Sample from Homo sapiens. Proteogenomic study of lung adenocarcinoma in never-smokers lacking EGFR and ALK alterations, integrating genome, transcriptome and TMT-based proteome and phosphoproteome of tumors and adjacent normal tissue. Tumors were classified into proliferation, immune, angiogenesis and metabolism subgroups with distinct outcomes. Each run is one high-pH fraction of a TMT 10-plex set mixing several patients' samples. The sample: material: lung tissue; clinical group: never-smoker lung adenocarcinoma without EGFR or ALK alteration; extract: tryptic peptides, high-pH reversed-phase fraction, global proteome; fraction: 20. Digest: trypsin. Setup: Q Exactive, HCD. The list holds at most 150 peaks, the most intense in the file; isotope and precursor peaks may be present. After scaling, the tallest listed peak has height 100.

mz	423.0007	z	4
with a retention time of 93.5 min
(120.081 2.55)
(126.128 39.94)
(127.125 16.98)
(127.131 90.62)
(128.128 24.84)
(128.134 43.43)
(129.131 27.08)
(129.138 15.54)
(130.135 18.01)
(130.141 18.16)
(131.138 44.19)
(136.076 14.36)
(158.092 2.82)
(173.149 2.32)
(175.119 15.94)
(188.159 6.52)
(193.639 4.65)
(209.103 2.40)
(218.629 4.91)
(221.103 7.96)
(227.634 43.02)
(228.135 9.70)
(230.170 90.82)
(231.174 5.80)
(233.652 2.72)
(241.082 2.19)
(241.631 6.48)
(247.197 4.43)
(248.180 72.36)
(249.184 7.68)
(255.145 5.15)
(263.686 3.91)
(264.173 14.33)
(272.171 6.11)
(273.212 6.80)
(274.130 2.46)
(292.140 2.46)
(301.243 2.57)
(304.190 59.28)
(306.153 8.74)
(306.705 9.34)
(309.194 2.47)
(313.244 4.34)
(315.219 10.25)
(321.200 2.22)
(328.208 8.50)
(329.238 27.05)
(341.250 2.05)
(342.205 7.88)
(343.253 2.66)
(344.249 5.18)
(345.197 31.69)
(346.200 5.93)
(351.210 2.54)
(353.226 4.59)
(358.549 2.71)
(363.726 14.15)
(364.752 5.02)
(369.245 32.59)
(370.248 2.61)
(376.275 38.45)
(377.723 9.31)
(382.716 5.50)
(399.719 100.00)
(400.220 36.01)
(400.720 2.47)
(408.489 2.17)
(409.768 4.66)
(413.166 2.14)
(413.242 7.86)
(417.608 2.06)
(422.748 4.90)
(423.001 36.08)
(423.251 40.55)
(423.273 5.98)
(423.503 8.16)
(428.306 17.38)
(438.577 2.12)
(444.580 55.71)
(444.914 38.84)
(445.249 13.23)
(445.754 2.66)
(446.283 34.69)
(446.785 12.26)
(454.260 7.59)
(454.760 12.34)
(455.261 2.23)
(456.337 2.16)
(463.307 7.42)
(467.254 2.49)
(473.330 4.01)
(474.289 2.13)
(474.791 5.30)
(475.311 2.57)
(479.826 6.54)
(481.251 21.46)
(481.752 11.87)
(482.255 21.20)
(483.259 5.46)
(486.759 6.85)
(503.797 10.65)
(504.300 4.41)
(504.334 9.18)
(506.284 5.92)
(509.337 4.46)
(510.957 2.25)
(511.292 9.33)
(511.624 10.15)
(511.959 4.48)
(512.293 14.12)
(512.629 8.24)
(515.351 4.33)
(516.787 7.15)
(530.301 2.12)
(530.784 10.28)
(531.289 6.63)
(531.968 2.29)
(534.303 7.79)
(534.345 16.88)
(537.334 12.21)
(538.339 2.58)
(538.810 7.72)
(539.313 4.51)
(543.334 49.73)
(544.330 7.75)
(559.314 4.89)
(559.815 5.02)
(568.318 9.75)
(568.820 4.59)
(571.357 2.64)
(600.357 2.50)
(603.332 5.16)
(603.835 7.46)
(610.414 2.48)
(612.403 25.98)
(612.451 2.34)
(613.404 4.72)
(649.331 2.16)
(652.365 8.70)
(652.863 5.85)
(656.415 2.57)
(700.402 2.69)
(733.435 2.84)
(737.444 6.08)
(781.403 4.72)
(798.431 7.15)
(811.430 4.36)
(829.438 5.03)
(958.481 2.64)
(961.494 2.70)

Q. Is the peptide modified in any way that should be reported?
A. Yes, modified as follows: a TMT 6/10/11-plex tag on the N-terminus and a TMT 6/10/11-plex tag on K10.

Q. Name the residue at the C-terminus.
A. Lysine, written K.

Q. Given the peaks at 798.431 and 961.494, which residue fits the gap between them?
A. Gap 163.063: tyrosine (Y), residue mass 163.063.

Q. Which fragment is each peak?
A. 376.275 y1 +K[TMT6plex], 315.219 y3++ +PR, 364.752 y4++ +V, 446.283 y5++ +Y, 503.797 y6++ +D, 568.318 y7++ +E, 603.835 y8++ +A, 652.365 y9++ +P, 193.639 b1++ +[TMT6plex]-R, 342.205 b4++ +PAE, 798.431 b5 +D, 399.719 b5++, 961.494 b6 +Y, 481.251 b6++, 530.784 b7++ +V, 438.577 b9+++ +PR, 515.351 y2-NH3, 612.403 y3-NH3, 306.705 y3-NH3++, 559.314 y7-H2O++, 233.652 b2-NH3++, 537.334 b3-NH3, 781.403 b5-NH3, 423.001 precursor++++, 353.226 internal-VPR, 413.166 internal-PAED, 136.076 imm(Y), 230.170 intact tag, 126.128 tag reporter, 127.125 tag reporter, 127.131 tag reporter, 128.128 tag reporter, 128.134 tag reporter, 129.131 tag reporter, 129.138 tag reporter, 130.135 tag reporter, 130.141 tag reporter, 131.138 tag reporter, 231.174 intact tag iso1, 400.220 b5++ iso1, 400.720 b5++ iso2, 423.251 precursor++++ iso1, 423.503 precursor++++ iso2, 446.785 y5++ iso1, 481.752 b6++ iso1, 504.300 y6++ iso1, 531.289 b7++ iso1, 538.339 b3-NH3 iso1, 559.815 y7-H2O++ iso1, 568.820 y7++ iso1, 613.404 y3-NH3 iso1, 652.863 y9++ iso1

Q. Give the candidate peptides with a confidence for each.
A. [TMT6plex]-RPAEDYVPRK[TMT6plex] - 99%

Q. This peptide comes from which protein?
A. Transcription elongation factor A protein-like 3 (TCEAL3, Q969E4), residues 100 to 109 (other genes whose proteins hold it: 1).

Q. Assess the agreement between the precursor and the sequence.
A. The m/z calculates to 423.0017, so the error is -2.3 ppm.

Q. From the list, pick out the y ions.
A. y1, y3, y4, y5, y6, y7, y8 and y9.

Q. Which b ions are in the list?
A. b1, b4, b5, b6, b7 and b9.